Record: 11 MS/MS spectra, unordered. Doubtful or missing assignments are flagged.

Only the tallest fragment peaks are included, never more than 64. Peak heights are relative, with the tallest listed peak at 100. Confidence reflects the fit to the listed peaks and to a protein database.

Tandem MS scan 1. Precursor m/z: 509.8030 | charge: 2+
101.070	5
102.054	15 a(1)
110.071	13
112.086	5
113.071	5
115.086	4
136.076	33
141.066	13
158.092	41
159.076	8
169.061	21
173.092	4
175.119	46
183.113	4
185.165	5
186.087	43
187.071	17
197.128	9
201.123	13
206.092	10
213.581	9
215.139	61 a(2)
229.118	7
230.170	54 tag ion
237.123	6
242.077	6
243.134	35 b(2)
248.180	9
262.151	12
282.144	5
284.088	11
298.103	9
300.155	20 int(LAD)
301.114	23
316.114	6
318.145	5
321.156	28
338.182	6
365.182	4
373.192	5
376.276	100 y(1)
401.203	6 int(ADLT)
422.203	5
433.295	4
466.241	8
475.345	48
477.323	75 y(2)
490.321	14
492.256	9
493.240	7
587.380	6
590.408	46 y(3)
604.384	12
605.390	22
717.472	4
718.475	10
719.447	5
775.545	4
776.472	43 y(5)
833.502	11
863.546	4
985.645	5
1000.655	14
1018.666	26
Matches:
1) (ac)-SLADLTK(tmt)	0.40

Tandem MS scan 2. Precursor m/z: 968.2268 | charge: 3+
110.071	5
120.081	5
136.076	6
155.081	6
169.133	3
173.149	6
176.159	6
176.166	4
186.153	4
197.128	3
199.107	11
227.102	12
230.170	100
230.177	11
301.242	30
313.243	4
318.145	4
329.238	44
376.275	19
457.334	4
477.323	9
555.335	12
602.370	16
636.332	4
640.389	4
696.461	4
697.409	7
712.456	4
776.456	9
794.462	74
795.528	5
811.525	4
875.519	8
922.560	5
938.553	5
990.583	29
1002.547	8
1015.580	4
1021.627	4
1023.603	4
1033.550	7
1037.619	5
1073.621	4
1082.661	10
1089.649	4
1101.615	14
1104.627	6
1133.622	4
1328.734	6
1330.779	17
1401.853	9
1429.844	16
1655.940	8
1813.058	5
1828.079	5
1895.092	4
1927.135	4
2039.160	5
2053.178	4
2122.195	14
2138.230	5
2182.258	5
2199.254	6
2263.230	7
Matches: no confident match

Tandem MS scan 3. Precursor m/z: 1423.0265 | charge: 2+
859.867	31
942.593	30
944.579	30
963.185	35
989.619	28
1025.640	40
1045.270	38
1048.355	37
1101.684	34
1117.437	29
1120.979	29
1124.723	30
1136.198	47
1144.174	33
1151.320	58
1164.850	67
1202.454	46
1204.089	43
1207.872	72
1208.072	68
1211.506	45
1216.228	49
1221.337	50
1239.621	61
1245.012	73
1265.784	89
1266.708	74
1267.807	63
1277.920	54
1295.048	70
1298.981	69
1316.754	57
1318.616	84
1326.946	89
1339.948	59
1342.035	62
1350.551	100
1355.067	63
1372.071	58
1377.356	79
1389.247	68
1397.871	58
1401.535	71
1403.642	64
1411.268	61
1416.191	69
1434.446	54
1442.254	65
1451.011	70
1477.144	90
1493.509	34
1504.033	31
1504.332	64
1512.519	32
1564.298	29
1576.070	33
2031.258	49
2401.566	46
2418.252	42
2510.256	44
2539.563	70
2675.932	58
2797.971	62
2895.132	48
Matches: unidentified

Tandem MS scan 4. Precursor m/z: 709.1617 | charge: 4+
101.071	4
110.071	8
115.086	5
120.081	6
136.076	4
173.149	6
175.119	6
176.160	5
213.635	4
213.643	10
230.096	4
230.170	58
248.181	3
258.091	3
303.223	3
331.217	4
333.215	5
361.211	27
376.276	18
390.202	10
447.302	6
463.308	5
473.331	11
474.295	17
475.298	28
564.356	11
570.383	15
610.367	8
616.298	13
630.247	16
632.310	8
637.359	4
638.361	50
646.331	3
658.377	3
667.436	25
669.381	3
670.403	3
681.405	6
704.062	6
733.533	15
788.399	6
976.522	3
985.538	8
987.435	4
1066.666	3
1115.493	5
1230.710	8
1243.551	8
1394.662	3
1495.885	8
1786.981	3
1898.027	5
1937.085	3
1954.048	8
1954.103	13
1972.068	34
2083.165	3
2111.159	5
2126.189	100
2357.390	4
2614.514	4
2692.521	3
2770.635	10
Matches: no reliable match

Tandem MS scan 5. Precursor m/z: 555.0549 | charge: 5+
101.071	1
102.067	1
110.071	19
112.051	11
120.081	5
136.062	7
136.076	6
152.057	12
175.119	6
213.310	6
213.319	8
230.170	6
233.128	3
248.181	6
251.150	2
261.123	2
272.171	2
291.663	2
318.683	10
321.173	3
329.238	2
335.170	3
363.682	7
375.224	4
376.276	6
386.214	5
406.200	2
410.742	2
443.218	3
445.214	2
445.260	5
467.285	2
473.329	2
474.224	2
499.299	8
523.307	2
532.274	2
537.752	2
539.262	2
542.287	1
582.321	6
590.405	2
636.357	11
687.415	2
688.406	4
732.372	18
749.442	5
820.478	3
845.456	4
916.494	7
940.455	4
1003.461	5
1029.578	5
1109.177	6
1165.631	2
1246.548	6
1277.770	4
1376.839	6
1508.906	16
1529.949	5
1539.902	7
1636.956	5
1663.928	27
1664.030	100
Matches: unknown

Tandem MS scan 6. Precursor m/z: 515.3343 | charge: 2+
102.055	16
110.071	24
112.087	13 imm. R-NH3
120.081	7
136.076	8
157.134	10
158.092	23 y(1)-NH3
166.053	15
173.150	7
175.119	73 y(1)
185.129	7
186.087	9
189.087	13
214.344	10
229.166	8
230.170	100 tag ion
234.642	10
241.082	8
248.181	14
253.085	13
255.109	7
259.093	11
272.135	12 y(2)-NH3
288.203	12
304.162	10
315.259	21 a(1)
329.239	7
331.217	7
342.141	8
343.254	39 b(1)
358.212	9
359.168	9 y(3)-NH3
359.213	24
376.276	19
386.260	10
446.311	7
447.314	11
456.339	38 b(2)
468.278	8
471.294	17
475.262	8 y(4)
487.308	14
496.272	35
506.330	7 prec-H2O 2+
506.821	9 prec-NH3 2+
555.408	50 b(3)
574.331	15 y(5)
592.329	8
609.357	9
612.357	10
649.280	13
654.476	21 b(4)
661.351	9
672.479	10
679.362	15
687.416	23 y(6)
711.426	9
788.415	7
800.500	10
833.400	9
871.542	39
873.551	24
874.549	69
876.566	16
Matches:
1) (tmt)-LIVVSNR	0.70

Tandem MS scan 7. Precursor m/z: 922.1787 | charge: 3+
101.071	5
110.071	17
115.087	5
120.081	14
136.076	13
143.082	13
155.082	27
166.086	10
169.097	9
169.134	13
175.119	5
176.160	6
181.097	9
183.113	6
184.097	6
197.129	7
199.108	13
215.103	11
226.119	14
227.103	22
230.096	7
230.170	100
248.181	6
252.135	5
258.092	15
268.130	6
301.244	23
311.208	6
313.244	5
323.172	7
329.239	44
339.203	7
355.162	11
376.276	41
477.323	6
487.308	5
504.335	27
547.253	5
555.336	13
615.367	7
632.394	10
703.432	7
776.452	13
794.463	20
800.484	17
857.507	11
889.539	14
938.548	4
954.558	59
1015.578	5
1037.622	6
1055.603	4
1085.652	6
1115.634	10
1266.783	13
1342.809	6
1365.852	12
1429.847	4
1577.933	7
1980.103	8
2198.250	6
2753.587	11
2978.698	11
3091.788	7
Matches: none found

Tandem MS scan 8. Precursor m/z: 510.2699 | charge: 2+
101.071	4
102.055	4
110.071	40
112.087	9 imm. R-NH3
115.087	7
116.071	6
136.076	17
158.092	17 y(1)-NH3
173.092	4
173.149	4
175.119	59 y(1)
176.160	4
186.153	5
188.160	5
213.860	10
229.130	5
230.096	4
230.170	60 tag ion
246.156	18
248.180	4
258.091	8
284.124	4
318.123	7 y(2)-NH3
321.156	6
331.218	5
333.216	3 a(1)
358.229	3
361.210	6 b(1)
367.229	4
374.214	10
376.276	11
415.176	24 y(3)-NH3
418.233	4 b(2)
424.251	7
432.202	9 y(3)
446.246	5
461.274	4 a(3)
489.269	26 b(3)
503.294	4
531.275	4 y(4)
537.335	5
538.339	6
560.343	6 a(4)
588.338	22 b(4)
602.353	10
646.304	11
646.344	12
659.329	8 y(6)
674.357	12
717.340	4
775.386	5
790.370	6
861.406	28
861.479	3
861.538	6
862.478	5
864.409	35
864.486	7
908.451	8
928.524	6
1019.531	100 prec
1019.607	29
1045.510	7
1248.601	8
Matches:
1) (tmt)-MGAVPC(cam)R	0.50

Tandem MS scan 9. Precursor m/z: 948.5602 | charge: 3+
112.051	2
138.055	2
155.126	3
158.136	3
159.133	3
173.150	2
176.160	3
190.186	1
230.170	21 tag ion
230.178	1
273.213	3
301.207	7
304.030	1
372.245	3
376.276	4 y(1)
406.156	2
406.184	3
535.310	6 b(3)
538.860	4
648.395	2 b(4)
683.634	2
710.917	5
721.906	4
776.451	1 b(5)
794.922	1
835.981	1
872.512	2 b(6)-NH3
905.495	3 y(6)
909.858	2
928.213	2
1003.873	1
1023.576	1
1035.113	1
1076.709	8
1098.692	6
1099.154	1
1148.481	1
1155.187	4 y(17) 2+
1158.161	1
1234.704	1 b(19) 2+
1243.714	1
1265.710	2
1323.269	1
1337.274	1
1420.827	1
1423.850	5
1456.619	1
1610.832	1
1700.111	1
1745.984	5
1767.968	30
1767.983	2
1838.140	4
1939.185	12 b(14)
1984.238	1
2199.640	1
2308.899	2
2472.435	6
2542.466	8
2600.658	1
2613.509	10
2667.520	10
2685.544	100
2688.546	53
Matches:
1) (tmt)-SFALQLSLK(tmt)QLPPGMSVDPK(tmt)	0.30

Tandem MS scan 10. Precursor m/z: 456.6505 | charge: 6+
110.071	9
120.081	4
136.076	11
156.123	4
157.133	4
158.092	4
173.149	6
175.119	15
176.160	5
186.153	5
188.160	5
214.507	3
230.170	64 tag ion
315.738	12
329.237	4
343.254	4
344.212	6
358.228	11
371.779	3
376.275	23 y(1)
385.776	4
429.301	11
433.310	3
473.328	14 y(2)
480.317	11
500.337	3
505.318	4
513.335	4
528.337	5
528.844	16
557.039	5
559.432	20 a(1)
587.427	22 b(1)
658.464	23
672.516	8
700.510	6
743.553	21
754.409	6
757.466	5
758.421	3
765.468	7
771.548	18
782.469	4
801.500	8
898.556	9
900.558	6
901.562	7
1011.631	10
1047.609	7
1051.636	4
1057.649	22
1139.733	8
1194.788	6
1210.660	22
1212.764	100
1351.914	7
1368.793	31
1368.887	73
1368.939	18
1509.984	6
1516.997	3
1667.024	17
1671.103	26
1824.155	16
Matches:
1) (tmt)-K(tmt)PAK(tmt)PQPK(tmt)LK(tmt)PK(tmt)	0.40

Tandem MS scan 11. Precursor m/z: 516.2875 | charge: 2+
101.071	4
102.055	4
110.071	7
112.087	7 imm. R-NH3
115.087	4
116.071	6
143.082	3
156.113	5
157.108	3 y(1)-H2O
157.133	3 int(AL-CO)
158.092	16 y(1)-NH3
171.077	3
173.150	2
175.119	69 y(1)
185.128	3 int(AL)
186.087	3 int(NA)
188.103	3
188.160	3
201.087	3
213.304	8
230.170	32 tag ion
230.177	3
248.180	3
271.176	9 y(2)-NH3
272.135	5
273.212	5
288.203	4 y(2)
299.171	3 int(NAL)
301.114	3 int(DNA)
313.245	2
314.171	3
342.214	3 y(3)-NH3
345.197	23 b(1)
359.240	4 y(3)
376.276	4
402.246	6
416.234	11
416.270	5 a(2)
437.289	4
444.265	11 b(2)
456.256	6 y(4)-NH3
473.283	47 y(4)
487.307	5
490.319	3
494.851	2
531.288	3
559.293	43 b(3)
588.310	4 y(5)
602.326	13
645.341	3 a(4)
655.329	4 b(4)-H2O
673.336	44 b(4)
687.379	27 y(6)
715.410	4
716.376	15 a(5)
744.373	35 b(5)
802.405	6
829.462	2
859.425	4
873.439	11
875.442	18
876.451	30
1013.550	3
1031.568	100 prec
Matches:
1) (tmt)-DVDNALR	0.90

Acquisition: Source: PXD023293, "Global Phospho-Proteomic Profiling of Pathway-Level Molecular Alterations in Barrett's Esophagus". Source species: Homo sapiens. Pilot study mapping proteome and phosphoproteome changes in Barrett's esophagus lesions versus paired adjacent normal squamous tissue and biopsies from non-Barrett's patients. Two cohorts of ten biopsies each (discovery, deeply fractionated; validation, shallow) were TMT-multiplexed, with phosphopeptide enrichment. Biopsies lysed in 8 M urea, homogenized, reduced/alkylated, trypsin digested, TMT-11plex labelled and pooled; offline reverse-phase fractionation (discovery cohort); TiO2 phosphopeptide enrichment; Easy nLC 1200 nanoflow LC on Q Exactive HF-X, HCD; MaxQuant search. Digestion protease: trypsin. The measurements were made on Q Exactive HF-X. Note that fragments of known charge are reported as if singly charged.